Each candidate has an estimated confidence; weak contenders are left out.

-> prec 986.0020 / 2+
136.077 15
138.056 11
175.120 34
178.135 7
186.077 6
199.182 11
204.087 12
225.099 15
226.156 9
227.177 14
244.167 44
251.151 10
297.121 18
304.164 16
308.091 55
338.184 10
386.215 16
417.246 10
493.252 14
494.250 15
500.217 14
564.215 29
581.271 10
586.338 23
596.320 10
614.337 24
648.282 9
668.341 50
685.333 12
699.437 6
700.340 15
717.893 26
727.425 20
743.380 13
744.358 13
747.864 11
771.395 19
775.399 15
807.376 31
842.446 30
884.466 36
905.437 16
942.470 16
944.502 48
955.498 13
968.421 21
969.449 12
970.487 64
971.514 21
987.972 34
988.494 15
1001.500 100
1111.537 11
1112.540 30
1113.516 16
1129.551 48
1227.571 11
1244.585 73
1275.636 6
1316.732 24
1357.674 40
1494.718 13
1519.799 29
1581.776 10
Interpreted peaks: y1 (175.120); y2 (304.164); y3 (417.246); y6 (775.399); y8 (1001.500); y9 (1129.551); y10 (1244.585); y11 (1357.674); y12 (1494.718); y12 2+ (747.864); y13 (1581.776); b2 (227.177); b5 (614.337); b6 (727.425); b7 (842.446); b8 (970.487); y9-H2O (1111.537); y9-NH3 (1112.540); y10-NH3 (1227.571); b5-H2O (596.320); a2 (199.182); a5 (586.338); internal SH (225.099); internal HL (251.151); internal SHL (338.184); imm(Y) (136.077)
Top hit: ILYSHLDQPETQEIER (secure, 99%)
PTMs: none | Precursor error: +7.6 ppm | Precursor neutral mass: 1969.989 Da | Stretches of unproven order: P9-E10, T11-E13

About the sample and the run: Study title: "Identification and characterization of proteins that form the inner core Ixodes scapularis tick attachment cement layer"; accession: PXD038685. Species in the dataset: Ixodes scapularis and Oryctolagus cuniculus. Sample conditions: extract: urea protein extract, trypsin digest. Proteins were digested with trypsin. Analysis was carried out on Q Exactive HF.